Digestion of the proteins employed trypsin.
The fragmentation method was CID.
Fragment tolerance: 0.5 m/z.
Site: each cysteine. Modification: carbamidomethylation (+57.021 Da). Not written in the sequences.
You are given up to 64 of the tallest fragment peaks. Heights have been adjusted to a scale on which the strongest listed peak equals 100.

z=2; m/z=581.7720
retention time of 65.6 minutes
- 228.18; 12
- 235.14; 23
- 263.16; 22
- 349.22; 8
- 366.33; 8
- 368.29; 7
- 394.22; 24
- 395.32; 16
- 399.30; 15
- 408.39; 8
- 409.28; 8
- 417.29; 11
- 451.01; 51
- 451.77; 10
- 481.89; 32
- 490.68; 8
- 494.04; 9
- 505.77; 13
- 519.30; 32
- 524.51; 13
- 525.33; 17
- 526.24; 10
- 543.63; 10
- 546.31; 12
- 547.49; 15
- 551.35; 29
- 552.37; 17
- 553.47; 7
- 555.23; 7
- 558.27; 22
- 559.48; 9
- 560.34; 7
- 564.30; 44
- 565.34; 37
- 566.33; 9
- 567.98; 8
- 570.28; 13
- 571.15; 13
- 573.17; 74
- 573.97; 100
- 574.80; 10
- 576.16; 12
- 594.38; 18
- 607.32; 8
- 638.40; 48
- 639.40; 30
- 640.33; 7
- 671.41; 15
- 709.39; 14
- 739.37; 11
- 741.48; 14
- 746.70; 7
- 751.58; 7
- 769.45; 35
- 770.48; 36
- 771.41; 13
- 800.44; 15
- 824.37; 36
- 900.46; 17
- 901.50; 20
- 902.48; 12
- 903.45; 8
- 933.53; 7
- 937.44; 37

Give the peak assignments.
551.35: y5
638.40: y6
769.45: y7
900.46: y8
451.01: y8++
524.51: y9++
263.16: b2
394.22: b3
525.33: b4
709.39: b6
235.14: a2
573.17: prec-H2O++

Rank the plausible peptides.
1. DFMMSPGHIK	99%

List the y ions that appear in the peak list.
y5, y6, y7, y8 and y9.

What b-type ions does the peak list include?
b2, b3, b4 and b6.